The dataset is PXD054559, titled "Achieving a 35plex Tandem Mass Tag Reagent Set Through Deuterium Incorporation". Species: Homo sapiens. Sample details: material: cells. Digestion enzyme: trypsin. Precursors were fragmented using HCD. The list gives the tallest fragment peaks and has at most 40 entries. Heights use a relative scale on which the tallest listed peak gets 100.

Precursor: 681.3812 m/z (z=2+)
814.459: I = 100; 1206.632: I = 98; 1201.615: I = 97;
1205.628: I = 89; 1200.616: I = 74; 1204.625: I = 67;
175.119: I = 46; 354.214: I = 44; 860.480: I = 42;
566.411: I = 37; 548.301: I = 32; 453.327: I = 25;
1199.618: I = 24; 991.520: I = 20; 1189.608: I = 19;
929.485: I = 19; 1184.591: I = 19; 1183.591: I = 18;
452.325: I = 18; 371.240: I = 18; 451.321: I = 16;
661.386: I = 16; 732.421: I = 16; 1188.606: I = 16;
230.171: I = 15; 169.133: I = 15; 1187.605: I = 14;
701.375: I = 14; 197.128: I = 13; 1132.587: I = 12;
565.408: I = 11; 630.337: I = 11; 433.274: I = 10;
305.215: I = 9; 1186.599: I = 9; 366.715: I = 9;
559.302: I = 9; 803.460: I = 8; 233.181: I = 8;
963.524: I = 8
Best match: [+304.2071]-QDLAAGMPVR (99%)
Mods: a TMTpro tag on the N-terminus; Elemental formula: C52[13C]7H101N15[15N]2O17S; Calculated mass: 1360.7458 Da; Matched intensity: 37%; Bonds covered: 8 of 9; Protein: Protein zyg-11 homolog B (ZYG11B, Q9C0D3); Residues: 393-402; Neutral mass: 1360.748 Da; Order taken from the database: P8-V9
Peak identities:
mz,ion
175.119,y1
371.240,y3
559.302,y5
630.337,y6
701.375,y7
814.459,y8
929.485,y9
433.274,b1
548.301,b2
661.386,b3
732.421,b4
803.460,b5
860.480,b6
991.520,b7
354.214,y3-NH3
963.524,a7
305.215,intact tag